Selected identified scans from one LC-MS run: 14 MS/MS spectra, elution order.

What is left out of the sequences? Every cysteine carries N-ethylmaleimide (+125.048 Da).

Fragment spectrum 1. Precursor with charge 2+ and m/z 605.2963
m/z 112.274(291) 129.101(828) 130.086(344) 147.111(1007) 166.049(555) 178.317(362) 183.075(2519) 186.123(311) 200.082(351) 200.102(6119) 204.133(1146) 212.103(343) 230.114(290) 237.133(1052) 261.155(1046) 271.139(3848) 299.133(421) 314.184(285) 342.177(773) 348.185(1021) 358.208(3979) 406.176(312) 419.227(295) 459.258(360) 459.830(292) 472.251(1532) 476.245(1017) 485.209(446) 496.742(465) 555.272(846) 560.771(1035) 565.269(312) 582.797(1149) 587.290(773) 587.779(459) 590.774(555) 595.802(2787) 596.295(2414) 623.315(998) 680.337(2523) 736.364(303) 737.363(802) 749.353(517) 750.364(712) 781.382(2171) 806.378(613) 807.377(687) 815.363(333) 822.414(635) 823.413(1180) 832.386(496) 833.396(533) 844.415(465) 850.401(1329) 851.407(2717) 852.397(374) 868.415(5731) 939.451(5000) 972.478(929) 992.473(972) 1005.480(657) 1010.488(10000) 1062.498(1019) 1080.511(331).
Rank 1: AQAASTGFGASGGK [0.99]
Backbone bonds with an ion: 12 of 13 | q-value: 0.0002 | Order taken from the database: A1-Q2
Fragment annotation:
147.111,y1
204.133,y2
261.155,y3
348.185,y4
419.227,y5
476.245,y6
623.315,y7
680.337,y8
781.382,y9
868.415,y10
939.451,y11
1010.488,y12
200.102,b2
271.139,b3
342.177,b4
129.101,y1-18
130.086,y1-17
186.123,y2-18
850.401,y10-18
992.473,y12-18
496.742,y12-18^2
560.771,y13-18^2
183.075,b2-17
314.184,a4
596.295,prec-18^2
212.103,internal AAS-18
230.114,internal AAS
Probable second peptide in the scan: RSLDYNTPGGK/2 at m/z 604.31, with y4 358.208, y5 459.258, b4 472.251, y7 736.364, b6 749.353

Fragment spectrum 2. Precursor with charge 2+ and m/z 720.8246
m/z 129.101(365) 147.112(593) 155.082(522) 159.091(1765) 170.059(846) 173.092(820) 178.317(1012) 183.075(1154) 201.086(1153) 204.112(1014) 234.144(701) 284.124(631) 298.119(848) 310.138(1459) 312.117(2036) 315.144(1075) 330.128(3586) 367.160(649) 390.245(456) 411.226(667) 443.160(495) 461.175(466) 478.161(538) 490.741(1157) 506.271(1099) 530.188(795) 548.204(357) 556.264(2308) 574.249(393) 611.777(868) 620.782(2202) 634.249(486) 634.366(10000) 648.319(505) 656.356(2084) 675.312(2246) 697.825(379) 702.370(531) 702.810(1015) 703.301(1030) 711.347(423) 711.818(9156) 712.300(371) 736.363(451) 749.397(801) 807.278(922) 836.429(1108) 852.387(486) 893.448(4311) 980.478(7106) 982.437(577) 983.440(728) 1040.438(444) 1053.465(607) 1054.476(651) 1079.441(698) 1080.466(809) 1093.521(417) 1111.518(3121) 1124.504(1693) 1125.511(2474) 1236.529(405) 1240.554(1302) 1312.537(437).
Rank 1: EAEMSGSDPFSRK [0.99]
Backbone bonds with an ion: 9 of 12 | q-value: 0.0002 | Order taken from the database: E1-A2, P9-F10, S11-R12
Fragment annotation:
147.112,y1
390.245,y3
634.366,y5
749.397,y6
836.429,y7
893.448,y8
980.478,y9
490.741,y9^2
1111.518,y10
556.264,y10^2
1240.554,y11
620.782,y11^2
201.086,b2
330.128,b3
461.175,b4
548.204,b5
807.278,b8
129.101,y1-18
1093.521,y10-18
611.777,y11-18^2
183.075,b2-18
312.117,b3-18
443.160,b4-18
530.188,b5-18
173.092,a2
711.818,prec-18^2
712.300,prec-17^2

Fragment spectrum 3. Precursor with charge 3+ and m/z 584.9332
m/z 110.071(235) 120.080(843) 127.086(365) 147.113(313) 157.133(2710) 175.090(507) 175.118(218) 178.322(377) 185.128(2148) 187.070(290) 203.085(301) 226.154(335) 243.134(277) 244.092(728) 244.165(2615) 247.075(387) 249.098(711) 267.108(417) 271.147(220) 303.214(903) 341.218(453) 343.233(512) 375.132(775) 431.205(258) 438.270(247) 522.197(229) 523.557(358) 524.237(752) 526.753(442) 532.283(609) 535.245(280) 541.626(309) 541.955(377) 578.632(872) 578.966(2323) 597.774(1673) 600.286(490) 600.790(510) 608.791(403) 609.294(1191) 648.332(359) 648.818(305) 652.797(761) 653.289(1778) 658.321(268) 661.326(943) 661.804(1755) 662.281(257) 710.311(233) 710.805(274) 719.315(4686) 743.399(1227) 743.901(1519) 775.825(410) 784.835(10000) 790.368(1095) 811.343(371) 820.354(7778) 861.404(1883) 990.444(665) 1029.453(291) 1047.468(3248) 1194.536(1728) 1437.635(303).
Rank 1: IAMDQFGEAEENDRK [0.99]
Backbone bonds with an ion: 13 of 14 | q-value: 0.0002 | Order taken from the database: N12-D13
Fragment annotation:
147.113,y1
303.214,y2
532.283,y4
661.326,y5
790.368,y6
861.404,y7
431.205,y7^2
990.444,y8
1047.468,y9
524.237,y9^2
1194.536,y10
597.774,y10^2
661.804,y11^2
719.315,y12^2
784.835,y13^2
523.557,y13^3
820.354,y14^2
185.128,b2
1029.453,y9-18
652.797,y11-18^2
653.289,y11-17^2
710.311,y12-18^2
710.805,y12-17^2
775.825,y13-18^2
811.343,y14-18^2
157.133,a2
175.090,internal AM-28
187.070,internal GE
203.085,internal AM
244.092,internal DQ
247.075,internal MD
375.132,internal MDQ
120.080,immonium F

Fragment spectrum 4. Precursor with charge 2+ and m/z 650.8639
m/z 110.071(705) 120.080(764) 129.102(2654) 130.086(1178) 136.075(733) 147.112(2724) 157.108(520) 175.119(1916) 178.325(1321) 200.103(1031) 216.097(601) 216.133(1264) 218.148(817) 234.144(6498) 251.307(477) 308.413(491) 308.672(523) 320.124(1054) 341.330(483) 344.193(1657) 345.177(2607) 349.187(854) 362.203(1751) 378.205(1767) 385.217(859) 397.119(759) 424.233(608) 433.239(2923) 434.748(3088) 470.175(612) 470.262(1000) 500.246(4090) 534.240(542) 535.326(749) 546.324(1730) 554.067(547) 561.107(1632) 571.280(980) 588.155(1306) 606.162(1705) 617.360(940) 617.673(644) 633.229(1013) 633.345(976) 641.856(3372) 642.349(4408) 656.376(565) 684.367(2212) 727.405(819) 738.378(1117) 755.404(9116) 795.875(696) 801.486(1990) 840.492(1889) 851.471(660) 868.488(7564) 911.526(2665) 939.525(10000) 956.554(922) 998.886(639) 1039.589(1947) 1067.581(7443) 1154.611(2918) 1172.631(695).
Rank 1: RVEDALALAQSK [0.99]
Backbone bonds with an ion: 9 of 11 | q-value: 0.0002 | Order taken from the database: R1-E3
Fragment annotation:
147.112,y1
234.144,y2
362.203,y3
433.239,y4
546.324,y5
617.360,y6
801.486,y8
385.217,b3
500.246,b4
571.280,b5
684.367,b6
755.404,b7
378.205,b7^2
868.488,b8
434.748,b8^2
939.525,b9
470.262,b9^2
1067.581,b10
1154.611,b11
129.102,y1-18
130.086,y1-17
216.133,y2-18
344.193,y3-18
345.177,y3-17
738.378,b7-17
656.376,a6
727.405,a7
840.492,a8
911.526,a9
1039.589,a10
641.856,prec-18^2
642.349,prec-17^2
200.103,internal AQ
216.097,internal QS

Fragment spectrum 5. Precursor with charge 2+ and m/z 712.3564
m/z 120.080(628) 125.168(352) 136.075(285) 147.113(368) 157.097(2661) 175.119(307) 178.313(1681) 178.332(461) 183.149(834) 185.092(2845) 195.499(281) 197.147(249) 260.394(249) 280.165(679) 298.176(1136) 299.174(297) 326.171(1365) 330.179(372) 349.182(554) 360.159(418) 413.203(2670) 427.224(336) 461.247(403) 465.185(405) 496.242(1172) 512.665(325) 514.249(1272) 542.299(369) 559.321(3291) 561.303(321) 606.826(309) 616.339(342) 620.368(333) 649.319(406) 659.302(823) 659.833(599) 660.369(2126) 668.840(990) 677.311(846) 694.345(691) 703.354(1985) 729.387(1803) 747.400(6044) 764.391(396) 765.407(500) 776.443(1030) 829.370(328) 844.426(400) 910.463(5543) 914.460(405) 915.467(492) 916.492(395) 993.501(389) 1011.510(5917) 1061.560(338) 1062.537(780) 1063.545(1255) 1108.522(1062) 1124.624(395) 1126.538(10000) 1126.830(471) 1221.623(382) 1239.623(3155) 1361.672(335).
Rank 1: SPIDTYSTPLSSR [0.99]
Backbone bonds with an ion: 10 of 12 | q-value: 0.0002 | Order taken from the database: P9-L10
Fragment annotation:
175.119,y1
349.182,y3
559.321,y5
660.369,y6
747.400,y7
910.463,y8
1011.510,y9
1126.538,y10
1239.623,y11
668.840,y12^2
185.092,b2
298.176,b3
413.203,b4
514.249,b5
677.311,b6
729.387,y7-18
993.501,y9-18
1108.522,y10-18
659.833,y12-18^2
280.165,b3-18
496.242,b5-18
659.302,b6-18
157.097,a2
649.319,a6
703.354,prec-18^2
326.171,internal PID
136.075,immonium Y

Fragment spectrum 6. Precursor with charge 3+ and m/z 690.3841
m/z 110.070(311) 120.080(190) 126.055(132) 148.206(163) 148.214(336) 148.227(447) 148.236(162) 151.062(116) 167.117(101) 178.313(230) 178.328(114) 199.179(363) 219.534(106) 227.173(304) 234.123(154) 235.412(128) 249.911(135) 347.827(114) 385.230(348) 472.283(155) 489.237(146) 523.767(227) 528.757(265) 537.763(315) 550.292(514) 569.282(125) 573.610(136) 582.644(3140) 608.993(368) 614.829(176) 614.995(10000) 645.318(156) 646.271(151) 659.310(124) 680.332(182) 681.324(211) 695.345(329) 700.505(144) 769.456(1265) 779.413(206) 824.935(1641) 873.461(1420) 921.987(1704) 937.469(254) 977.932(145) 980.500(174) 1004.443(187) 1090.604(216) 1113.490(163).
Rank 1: LLPPPSSSLSPSHPSLPVTR [0.90]
Backbone bonds with an ion: 6 of 19 | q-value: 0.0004 | Taxon: Rhodotorula toruloides | Order taken from the database: P5-S10, P11-H13, P14-L16, P17-R20
Fragment annotation:
472.283,y4
769.456,y7
385.230,y7^2
1090.604,y10
824.935,y16^2
873.461,y17^2
582.644,y17^3
921.987,y18^2
614.995,y18^3
227.173,b2
199.179,a2
110.070,immonium H

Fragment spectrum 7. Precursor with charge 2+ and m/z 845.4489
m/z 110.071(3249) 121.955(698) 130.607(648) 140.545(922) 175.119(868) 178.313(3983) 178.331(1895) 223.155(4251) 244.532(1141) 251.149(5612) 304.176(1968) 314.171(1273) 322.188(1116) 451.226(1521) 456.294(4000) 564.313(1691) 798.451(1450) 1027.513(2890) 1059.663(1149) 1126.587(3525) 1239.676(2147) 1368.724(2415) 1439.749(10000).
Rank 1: HLAEIVNDNLDAPLR [0.99]
Backbone bonds with an ion: 8 of 14 | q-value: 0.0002 | Order taken from the database: H1-L2, N7-D8, N9-D11, A12-L14
Fragment annotation:
175.119,y1
456.294,y4
798.451,y7
1027.513,y9
1126.587,y10
1239.676,y11
1368.724,y12
1439.749,y13
251.149,b2
322.188,b3
451.226,b4
564.313,b5
304.176,b3-18
223.155,a2
314.171,internal LAE
110.071,immonium H

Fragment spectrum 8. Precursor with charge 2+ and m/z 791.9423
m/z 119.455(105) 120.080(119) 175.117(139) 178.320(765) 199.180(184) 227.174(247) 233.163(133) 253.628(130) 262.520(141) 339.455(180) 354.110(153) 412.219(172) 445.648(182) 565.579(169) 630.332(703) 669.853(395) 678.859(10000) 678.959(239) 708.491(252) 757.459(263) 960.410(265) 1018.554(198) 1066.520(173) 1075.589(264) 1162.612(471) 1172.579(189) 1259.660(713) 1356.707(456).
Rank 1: ILPPSGSSSPLSTALR [0.90]
Backbone bonds with an ion: 7 of 15 | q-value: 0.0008 | Order taken from the database: P10-L15
Fragment annotation:
175.117,y1
757.459,y7
1018.554,y10
1075.589,y11
1162.612,y12
1259.660,y13
630.332,y13^2
1356.707,y14
678.859,y14^2
227.174,b2
669.853,y14-18^2
199.180,a2

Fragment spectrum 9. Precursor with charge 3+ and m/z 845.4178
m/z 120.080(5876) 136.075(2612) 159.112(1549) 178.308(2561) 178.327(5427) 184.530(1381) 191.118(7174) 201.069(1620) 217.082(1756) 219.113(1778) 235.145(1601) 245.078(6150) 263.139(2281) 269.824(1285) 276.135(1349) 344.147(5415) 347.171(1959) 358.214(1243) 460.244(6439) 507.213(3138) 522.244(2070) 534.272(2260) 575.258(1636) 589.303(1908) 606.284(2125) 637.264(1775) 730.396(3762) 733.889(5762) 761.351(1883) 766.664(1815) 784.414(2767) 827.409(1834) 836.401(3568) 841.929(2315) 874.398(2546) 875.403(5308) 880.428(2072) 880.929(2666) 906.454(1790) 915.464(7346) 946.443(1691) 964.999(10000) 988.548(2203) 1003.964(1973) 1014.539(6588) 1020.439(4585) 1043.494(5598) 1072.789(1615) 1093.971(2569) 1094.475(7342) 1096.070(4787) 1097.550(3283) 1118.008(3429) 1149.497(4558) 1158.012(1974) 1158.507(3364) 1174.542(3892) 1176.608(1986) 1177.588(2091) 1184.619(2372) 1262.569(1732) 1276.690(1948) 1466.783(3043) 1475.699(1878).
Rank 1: DEVYVVFDTPGQVELSTNHGSLK [0.90]
Backbone bonds with an ion: 9 of 22 | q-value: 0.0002 | Order taken from the database: D1-E2, P10-Q12, V13-K23
Fragment annotation:
1184.619,y11
1466.783,y14
733.889,y14^2
784.414,y15^2
841.929,y16^2
915.464,y17^2
964.999,y18^2
1014.539,y19^2
1096.070,y20^2
245.078,b2
344.147,b3
507.213,b4
606.284,b5
906.454,y17-18^2
217.082,a2
120.080,immonium F
136.075,immonium Y
Probable second peptide in the scan: AFQFTDEHGEVCPANWDPESK/3 at m/z 844.70, with b2 219.113, y4 460.244, y6 761.351, y7 875.403, y9 1043.494

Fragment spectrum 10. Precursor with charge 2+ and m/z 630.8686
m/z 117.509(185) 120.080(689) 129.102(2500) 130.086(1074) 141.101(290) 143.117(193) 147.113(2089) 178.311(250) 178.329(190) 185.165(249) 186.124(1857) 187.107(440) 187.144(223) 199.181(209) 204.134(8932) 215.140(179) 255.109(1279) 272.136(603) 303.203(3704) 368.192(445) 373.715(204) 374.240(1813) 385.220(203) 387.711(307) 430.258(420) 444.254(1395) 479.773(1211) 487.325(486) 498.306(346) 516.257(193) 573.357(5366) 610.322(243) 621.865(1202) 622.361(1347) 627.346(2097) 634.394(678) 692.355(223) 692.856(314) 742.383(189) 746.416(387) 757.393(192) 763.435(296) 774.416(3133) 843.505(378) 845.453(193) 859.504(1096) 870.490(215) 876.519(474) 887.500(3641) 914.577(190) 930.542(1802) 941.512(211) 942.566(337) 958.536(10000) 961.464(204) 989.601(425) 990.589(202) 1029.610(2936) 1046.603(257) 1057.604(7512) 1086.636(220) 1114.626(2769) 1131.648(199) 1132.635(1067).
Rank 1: DRILEFLAVGK [0.99]
Backbone bonds with an ion: 10 of 10 | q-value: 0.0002 | Order taken from the database: none
Fragment annotation:
147.113,y1
204.134,y2
303.203,y3
374.240,y4
487.325,y5
634.394,y6
763.435,y7
876.519,y8
989.601,y9
573.357,y10^2
272.136,b2
385.220,b3
498.306,b4
627.346,b5
774.416,b6
387.711,b6^2
887.500,b7
444.254,b7^2
958.536,b8
479.773,b8^2
1057.604,b9
1114.626,b10
129.102,y1-18
130.086,y1-17
186.124,y2-18
187.107,y2-17
746.416,y7-17
255.109,b2-17
368.192,b3-17
610.322,b5-17
757.393,b6-17
941.512,b8-17
859.504,a7
930.542,a8
1029.610,a9
1086.636,a10
621.865,prec-18^2
622.361,prec-17^2
120.080,immonium F

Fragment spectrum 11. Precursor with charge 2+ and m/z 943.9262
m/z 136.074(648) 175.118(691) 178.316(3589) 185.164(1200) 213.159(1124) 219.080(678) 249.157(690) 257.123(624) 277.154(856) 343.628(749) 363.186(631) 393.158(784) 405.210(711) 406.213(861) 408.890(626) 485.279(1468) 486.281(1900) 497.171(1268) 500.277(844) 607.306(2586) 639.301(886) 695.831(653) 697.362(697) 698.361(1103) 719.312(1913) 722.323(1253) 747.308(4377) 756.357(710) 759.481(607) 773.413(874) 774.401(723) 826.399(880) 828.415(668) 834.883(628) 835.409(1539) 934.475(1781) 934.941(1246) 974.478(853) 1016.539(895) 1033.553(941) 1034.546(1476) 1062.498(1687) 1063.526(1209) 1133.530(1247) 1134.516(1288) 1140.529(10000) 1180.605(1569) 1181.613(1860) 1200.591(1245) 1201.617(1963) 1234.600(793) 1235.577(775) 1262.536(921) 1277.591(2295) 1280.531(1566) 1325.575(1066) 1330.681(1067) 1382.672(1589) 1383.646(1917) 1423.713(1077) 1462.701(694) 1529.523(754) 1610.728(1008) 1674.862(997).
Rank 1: SMYDLHPMFSAPFSEK [0.90]
Backbone bonds with an ion: 6 of 15 | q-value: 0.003 | Order taken from the database: S1-M2, Y3-D4, P7-A11, P12-F13, S14-K16
Fragment annotation:
363.186,y3
607.306,y5
1140.529,y10
1277.591,y11
639.301,y11^2
695.831,y12^2
834.883,y14^2
219.080,b2
497.171,b4
747.308,b6
1280.531,b11
1262.536,b11-18
719.312,a6
136.074,immonium Y

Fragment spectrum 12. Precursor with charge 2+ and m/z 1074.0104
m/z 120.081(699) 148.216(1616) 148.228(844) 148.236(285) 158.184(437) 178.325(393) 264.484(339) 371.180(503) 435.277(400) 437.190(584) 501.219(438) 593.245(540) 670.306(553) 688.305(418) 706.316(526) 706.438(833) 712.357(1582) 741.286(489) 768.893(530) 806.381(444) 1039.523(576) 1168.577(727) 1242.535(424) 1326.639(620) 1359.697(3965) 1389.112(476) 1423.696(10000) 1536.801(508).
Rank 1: GMFTSSLPGTEAM(ox)DGTIFIR [0.90]
Backbone bonds with an ion: 8 of 19 | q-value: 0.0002 | Order taken from the database: G1-T4, G9-T10, A12-D14, G15-I17, F18-R20
Fragment annotation:
435.277,y3
706.438,y6
1039.523,y9
1168.577,y10
1326.639,y12
1423.696,y13
712.357,y13^2
1536.801,y14
768.893,y14^2
437.190,b4
1359.697,y13-64
593.245,b6-18
706.316,b7-18
120.081,immonium F

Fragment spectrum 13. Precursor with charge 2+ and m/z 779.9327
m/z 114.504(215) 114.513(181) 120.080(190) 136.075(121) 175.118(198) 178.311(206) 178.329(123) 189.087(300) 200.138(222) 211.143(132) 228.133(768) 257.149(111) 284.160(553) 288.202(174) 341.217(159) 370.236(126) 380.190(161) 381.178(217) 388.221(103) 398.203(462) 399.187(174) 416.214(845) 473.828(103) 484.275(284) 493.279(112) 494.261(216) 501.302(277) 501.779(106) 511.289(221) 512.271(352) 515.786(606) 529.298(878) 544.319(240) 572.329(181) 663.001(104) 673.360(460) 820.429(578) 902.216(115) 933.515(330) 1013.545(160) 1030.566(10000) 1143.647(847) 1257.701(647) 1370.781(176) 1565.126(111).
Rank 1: STLNLPLFEQQIR [0.99]
Backbone bonds with an ion: 10 of 12 | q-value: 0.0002 | Order taken from the database: S1-T2
Fragment annotation:
175.118,y1
288.202,y2
544.319,y4
673.360,y5
820.429,y6
933.515,y7
1030.566,y8
515.786,y8^2
1143.647,y9
572.329,y9^2
1257.701,y10
1370.781,y11
189.087,b2
416.214,b4
529.298,b5
1013.545,y8-17
284.160,b3-18
398.203,b4-18
399.187,b4-17
511.289,b5-18
512.271,b5-17
388.221,a4
501.302,a5
200.138,internal LN-28
211.143,internal LP
228.133,internal LN
341.217,internal LNL
120.080,immonium F

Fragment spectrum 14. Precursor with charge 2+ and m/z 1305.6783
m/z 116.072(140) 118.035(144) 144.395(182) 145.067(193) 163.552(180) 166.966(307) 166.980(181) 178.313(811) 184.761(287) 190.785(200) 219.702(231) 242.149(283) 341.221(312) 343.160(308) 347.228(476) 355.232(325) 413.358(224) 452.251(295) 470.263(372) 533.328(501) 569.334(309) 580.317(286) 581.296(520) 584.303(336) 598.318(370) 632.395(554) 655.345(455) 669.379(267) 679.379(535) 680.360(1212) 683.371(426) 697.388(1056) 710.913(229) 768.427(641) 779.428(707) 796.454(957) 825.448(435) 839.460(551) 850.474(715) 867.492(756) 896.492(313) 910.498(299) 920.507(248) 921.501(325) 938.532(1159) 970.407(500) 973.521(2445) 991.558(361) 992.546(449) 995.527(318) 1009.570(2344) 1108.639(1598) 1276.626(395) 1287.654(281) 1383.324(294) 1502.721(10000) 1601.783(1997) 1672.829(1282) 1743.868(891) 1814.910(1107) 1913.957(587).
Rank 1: QLIDQVVAAAVPESTDPEDVSVTVK [0.99]
Backbone bonds with an ion: 15 of 24 | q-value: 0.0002 | Taxon: Rhodotorula toruloides | Order taken from the database: Q1-L2, P12-E13, S14-D16, P17-D19, S21-V22, T23-K25
Fragment annotation:
347.228,y3
533.328,y5
632.395,y6
973.521,y9
1276.626,y12
1502.721,y14
1601.783,y15
1672.829,y16
1743.868,y17
1814.910,y18
1913.957,y19
242.149,b2
355.232,b3
470.263,b4
598.318,b5
697.388,b6
796.454,b7
867.492,b8
938.532,b9
1009.570,b10
1108.639,b11
452.251,b4-18
580.317,b5-18
581.296,b5-17
679.379,b6-18
680.360,b6-17
779.428,b7-17
850.474,b8-17
920.507,b9-18
921.501,b9-17
991.558,b10-18
992.546,b10-17
341.221,internal VVAA
343.160,internal DQV

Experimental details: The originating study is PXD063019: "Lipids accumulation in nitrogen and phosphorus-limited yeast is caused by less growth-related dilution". Species listed for the study: Yarrowia lipolytica and Rhodotorula toruloides. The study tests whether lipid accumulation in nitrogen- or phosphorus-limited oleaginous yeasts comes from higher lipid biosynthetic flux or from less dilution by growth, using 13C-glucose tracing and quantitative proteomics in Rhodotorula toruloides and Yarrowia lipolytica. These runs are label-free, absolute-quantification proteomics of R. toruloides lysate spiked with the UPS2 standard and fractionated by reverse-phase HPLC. Proteins were cut into peptides with trypsin. Precursors were fragmented using HCD.